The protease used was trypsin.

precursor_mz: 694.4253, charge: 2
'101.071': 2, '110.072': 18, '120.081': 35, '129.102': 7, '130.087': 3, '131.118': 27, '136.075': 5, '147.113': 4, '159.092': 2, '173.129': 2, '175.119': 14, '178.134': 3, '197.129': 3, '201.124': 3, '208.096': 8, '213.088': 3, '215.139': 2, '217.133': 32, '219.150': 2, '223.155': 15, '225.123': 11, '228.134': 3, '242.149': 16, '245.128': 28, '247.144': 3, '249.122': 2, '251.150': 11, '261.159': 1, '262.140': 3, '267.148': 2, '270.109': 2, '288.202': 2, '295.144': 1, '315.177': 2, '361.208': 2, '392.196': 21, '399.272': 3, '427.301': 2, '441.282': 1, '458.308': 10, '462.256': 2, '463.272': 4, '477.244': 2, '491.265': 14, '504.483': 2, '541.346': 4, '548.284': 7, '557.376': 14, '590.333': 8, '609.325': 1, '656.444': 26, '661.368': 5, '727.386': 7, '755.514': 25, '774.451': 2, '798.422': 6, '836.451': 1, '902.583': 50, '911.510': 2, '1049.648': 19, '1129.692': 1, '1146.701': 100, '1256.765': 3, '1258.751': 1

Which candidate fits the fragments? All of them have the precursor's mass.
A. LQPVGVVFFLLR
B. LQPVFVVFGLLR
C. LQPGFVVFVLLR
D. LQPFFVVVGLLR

Choice D, LQPFFVVVGLLR.

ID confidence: confident, 99%
Identified fragments: immonium Q (101.071); immonium F (120.081); y1 (175.119); PF-CO internal (217.133); FV-CO internal (219.150); b2-NH3 (225.123); b2 (242.149); PF internal (245.128); FV internal (247.144); FF-CO internal (267.148); y2 (288.202); FF internal (295.144); PFF internal (392.196); y4-NH3 (441.282); y4 (458.308); PFFV internal (491.265); y5 (557.376); PFFVV internal (590.333); y6 (656.444); y7 (755.514); y8 (902.583); y9 (1049.648); y10 (1146.701)